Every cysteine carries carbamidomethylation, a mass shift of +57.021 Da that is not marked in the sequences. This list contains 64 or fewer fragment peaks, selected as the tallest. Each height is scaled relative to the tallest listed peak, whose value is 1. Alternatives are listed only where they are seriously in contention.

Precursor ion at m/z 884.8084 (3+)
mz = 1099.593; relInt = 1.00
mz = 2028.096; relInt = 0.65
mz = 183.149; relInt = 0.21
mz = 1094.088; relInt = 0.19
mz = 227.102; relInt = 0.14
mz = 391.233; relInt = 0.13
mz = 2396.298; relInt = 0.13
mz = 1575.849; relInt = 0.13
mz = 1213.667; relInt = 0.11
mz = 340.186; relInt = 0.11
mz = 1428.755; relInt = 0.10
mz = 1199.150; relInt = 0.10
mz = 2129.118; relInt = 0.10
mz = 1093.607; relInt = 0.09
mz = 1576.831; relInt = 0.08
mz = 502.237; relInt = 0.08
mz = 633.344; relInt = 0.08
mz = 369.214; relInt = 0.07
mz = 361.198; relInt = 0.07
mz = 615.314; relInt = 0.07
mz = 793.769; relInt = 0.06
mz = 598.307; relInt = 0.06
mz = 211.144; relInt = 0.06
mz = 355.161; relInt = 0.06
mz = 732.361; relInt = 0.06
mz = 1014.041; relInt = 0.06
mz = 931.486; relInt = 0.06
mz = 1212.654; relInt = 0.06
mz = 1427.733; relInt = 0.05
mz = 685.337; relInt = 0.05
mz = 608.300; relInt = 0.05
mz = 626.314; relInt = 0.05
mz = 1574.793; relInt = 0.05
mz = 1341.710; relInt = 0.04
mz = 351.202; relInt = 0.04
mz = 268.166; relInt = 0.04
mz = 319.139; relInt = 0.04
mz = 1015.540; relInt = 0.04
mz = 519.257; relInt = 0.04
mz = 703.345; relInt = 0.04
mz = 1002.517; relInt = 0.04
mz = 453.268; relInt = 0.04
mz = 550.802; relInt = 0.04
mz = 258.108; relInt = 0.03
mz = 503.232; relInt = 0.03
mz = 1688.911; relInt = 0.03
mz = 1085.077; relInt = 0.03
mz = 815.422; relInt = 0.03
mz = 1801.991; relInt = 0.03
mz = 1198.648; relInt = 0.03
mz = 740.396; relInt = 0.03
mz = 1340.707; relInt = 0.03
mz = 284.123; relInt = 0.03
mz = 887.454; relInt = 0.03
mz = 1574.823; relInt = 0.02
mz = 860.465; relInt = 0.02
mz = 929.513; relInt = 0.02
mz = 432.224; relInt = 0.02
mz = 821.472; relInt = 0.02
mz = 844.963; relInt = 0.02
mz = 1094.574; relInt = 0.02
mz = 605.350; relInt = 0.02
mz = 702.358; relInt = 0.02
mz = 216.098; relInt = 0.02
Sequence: AGEPIGTPELLFSQIPAAKLEEWR (very high, 99%)
Mass error: +2.8 ppm
Matched intensity: 36%
Bond coverage: 13 of 23
Source protein: methionine--tRNA ligase (SMACR_05195, A0A8S8ZUZ7)
Residues: 578-601
Taxon: Sordaria macrospora
Measured neutral mass: 2651.403 Da
Annotation:
m/z 1099.593: y9
m/z 340.186: internal EPI
m/z 361.198: y2
m/z 355.161: b4
m/z 732.361: y5
m/z 1014.041: y17++
m/z 931.486: y7
m/z 1212.654: y10
m/z 1427.733: y12
m/z 608.300: b7-H2O
m/z 626.314: b7
m/z 1341.710: y11 13C
m/z 268.166: internal PIG
m/z 1002.517: y8
m/z 453.268: internal PELL
m/z 258.108: b3
m/z 1340.707: y11
m/z 284.123: internal GEP
m/z 1574.823: y13
m/z 860.465: y6

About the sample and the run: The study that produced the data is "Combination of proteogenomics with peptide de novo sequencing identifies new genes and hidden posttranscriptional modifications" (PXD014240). Species of origin: Sordaria macrospora. Sample details: strain: R19027 (wild type); genotype: wild type; genome: PRJNA391581; material: mycelium; time: 7 days; medium: BMM liquid medium; method: trypsin digestion, pH 8. Protein digestion was performed with trypsin.